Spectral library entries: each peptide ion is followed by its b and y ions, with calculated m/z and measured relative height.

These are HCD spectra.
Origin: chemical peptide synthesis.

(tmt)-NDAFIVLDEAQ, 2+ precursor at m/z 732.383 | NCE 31
147.076 : 58.98 <y1>
218.114 : 38.99 <y2>
347.156 : 2.00 <y3>
459.240 : 10.00 <b2>
530.277 : 12.00 <b3>
575.267 : 3.00 <y5>
677.346 : 52.98 <b4>
790.430 : 100.00 <b5>
889.498 : 79.98 <b6>
1002.582 : 25.00 <b7>
1117.609 : 25.00 <b8>
1246.652 : 18.99 <b9>
1317.689 : 9.00 <b10>

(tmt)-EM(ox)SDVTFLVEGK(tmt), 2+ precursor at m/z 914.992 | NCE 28
359.213 : 31.01 <b1>
376.276 : 28.00 <y1>
433.297 : 100.00 <y2>
506.248 : 10.00 <b2>
562.340 : 54.00 <y3>
593.280 : 8.00 <b3>
661.408 : 37.99 <y4>
708.307 : 52.98 <b4>
774.492 : 30.00 <y5>
807.376 : 18.99 <b5>
908.423 : 22.00 <b6>
921.561 : 26.00 <y6>
1022.608 : 30.00 <y7>
1055.492 : 15.00 <b7>
1121.677 : 41.99 <y8>
1168.576 : 16.00 <b8>
1236.704 : 11.00 <y9>
1267.644 : 22.00 <b9>
1323.736 : 13.00 <y10>
1396.687 : 27.00 <b10>
1453.708 : 7.00 <b11>
1470.771 : 6.00 <y11>

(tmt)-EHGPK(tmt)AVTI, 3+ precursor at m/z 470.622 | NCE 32
132.102 : 13.04 <y1>
233.150 : 65.23 <y2>
248.639 : 52.18 <b2²⁺>
277.150 : 43.47 <b3²⁺>
325.677 : 8.70 <b4²⁺>
359.213 : 30.44 <b1>
496.272 : 65.23 <b2>
504.306 : 47.82 <b5²⁺>
526.327 : 17.40 <y8²⁺>
539.824 : 100.00 <b6²⁺>
553.293 : 47.82 <b3>
589.358 : 100.00 <b7²⁺>
639.882 : 17.40 <b8²⁺>
760.513 : 4.35 <y5>
857.566 : 4.35 <y6>

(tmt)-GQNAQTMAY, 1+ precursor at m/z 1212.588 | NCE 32
287.192 : 12.00 <b1>
415.250 : 28.00 <b2>
529.293 : 56.01 <b3>
600.330 : 60.01 <b4>
728.389 : 100.00 <b5>
829.437 : 81.98 <b6>
960.477 : 77.00 <b7>
1031.514 : 47.00 <b8>

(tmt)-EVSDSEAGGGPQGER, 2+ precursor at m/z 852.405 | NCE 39
175.119 : 52.00 <y1>
304.162 : 4.00 <y2>
359.213 : 100.00 <b1>
361.183 : 10.00 <y3>
458.281 : 27.00 <b2>
489.242 : 1.00 <y4>
545.313 : 9.00 <b3>
586.294 : 6.00 <y5>
643.316 : 5.00 <y6>
660.340 : 38.99 <b4>
700.337 : 4.00 <y7>
747.372 : 6.00 <b5>
757.359 : 8.00 <y8>
828.396 : 18.01 <y9>
876.415 : 14.00 <b6>
947.452 : 7.00 <b7>
957.438 : 3.00 <y10>
1004.473 : 5.00 <b8>
1044.470 : 29.00 <y11>
1061.495 : 5.00 <b9>
1118.516 : 9.00 <b10>
1159.497 : 3.00 <y12>
1246.529 : 5.00 <y13>
1345.598 : 2.00 <y14>

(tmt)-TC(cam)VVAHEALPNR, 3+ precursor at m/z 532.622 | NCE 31
175.119 : 29.00 <y1>
386.215 : 48.00 <y3>
418.722 : 74.02 <y7²⁺>
449.244 : 56.01 <b6²⁺>
454.241 : 21.00 <y8²⁺>
491.249 : 26.00 <b2>
499.299 : 28.00 <y4>
513.766 : 91.99 <b7²⁺>
549.284 : 72.02 <b8²⁺>
553.309 : 4.00 <y10²⁺>
570.336 : 99.02 <y5>
590.317 : 52.98 <b3>
605.826 : 26.00 <b9²⁺>
689.385 : 54.98 <b4>
699.378 : 100.00 <y6>
760.422 : 93.99 <b5>
836.437 : 33.01 <y7>
907.474 : 17.00 <y8>

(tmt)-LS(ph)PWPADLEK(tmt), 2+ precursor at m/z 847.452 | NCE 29
343.254 : 20.00 <b1>
376.276 : 36.01 <y1>
505.318 : 9.00 <y2>
510.253 : 37.99 <b2>
618.402 : 42.99 <y3>
733.429 : 6.00 <y4>
793.385 : 18.99 <b4>
901.519 : 60.99 <y6>
1076.502 : 11.00 <b7>
1184.651 : 100.00 <y8>
1318.628 : 6.00 <b9>

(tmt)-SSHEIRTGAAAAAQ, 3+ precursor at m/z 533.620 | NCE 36
147.076 : 50.98 <y1>
218.114 : 21.00 <y2>
317.202 : 3.00 <b1>
404.234 : 2.00 <b2>
470.264 : 3.00 <b6²⁺>
541.293 : 2.00 <b3>
549.299 : 1.00 <b8²⁺>
584.817 : 6.00 <b9²⁺>
620.336 : 39.99 <b10²⁺>
655.854 : 98.00 <b11²⁺>
670.336 : 6.00 <b4>
691.373 : 100.00 <b12²⁺>
726.891 : 29.00 <b13²⁺>
783.420 : 2.00 <b5>

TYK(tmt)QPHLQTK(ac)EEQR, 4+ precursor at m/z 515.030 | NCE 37
175.119 : 26.00 <y1>
265.118 : 8.00 <b2>
303.178 : 49.00 <y2>
311.692 : 6.00 <b3²⁺>
366.188 : 4.00 <y5²⁺>
375.721 : 3.00 <b4²⁺>
404.211 : 3.00 <y9³⁺>
416.712 : 2.00 <y6²⁺>
424.247 : 3.00 <b5²⁺>
432.220 : 46.00 <y3>
492.777 : 23.00 <b6²⁺>
549.319 : 23.00 <b7²⁺>
561.263 : 100.00 <y4>
598.334 : 4.00 <y12³⁺>
605.812 : 5.00 <y9²⁺>
613.348 : 26.00 <b8²⁺>
622.376 : 18.99 <b3>
654.339 : 4.00 <y10²⁺>
663.872 : 37.99 <b9²⁺>
731.368 : 10.00 <y5>
750.435 : 18.99 <b4>
832.416 : 6.00 <y6>
960.474 : 4.00 <y7>
984.546 : 4.00 <b6>
1073.559 : 5.00 <y8>

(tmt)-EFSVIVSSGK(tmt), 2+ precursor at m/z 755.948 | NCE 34
359.213 : 98.83 <b1>
376.276 : 21.84 <y1>
433.297 : 36.79 <y2>
506.281 : 42.53 <b2>
520.329 : 41.38 <y3>
593.313 : 66.65 <b3>
607.361 : 100.00 <y4>
692.382 : 88.53 <b4>
706.430 : 86.23 <y5>
805.466 : 75.88 <b5>
819.514 : 60.94 <y6>
904.534 : 34.47 <b6>
918.582 : 13.79 <y7>
991.566 : 11.49 <b7>
1005.614 : 20.69 <y8>
1078.598 : 3.45 <b8>
1135.620 : 1.15 <b9>
1152.683 : 21.84 <y9>